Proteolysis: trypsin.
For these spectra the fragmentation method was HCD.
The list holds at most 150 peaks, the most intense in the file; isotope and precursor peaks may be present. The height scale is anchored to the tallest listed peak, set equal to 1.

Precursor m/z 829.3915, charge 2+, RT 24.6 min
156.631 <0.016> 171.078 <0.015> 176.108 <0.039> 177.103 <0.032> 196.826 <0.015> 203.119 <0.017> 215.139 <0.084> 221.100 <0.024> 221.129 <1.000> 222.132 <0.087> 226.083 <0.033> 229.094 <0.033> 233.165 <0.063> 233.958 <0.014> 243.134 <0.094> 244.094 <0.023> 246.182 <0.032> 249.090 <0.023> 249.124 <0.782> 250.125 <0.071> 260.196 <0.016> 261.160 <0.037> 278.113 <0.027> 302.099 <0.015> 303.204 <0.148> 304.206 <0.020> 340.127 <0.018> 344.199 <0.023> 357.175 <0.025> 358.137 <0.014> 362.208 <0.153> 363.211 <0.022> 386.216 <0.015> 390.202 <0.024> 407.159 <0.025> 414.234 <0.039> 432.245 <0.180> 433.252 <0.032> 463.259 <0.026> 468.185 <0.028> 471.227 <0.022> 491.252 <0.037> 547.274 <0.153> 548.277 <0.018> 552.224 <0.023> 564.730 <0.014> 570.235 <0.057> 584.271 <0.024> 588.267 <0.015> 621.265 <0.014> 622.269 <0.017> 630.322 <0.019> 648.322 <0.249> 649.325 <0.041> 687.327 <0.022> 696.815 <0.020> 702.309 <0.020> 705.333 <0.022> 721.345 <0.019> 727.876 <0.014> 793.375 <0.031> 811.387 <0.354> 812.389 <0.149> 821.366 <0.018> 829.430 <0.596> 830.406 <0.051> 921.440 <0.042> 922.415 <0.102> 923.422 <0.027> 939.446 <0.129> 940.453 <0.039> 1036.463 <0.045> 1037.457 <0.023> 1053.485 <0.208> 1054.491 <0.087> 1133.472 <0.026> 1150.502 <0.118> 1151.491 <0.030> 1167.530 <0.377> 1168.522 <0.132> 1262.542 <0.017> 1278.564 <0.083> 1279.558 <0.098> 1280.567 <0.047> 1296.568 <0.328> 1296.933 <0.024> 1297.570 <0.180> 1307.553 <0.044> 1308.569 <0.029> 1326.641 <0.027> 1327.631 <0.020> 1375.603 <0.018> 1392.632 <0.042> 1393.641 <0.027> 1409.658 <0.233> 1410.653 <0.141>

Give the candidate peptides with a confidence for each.
1. TFLENNQYTDEGVK (0.99)

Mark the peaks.
246.182 is y2, 303.204 is y3, 432.245 is y4, 547.274 is y5, 648.322 is y6, 811.387 is y7, 939.446 is y8, 1053.485 is y9, 1167.530 is y10, 584.271 is y10 2+, 1296.568 is y11, 1409.658 is y12, 705.333 is y12 2+, 249.124 is b2, 362.208 is b3, 491.252 is b4, 414.234 is y4-H2O, 793.375 is y7-H2O, 921.440 is y8-H2O, 922.415 is y8-NH3, 1036.463 is y9-NH3, 1150.502 is y10-NH3, 1278.564 is y11-H2O, 1279.558 is y11-NH3, 1392.632 is y12-NH3, 696.815 is y12-NH3 2+, 344.199 is b3-H2O, 588.267 is b5-NH3, 702.309 is b6-NH3, 221.129 is a2, 463.259 is a4, 215.139 is int(LE-CO), 226.083 is int(EN-H2O), 229.094 is int(NN), 233.165 is int(FL-CO), 243.134 is int(LE), 244.094 is int(EN), 261.160 is int(FL), 302.099 is int(DEG), 340.127 is int(ENN-H2O), 358.137 is int(ENN), 390.202 is int(FLE), 222.132 is a2 iso1, 250.125 is b2 iso1, 304.206 is y3 iso1, 363.211 is b3 iso1, 433.252 is y4 iso1, 548.277 is y5 iso1, 649.325 is y6 iso1, 812.389 is y7 iso1, 923.422 is y8-NH3 iso1, 940.453 is y8 iso1, 1037.457 is y9-NH3 iso1, 1054.491 is y9 iso1, 1280.567 is y11-NH3 iso1, 1297.570 is y11 iso1, 1393.641 is y12-NH3 iso1, 1410.653 is y12 iso1

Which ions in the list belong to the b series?
b2, b3 and b4.

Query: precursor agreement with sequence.
The m/z should be 829.3888 in theory, so the error is +3.2 ppm.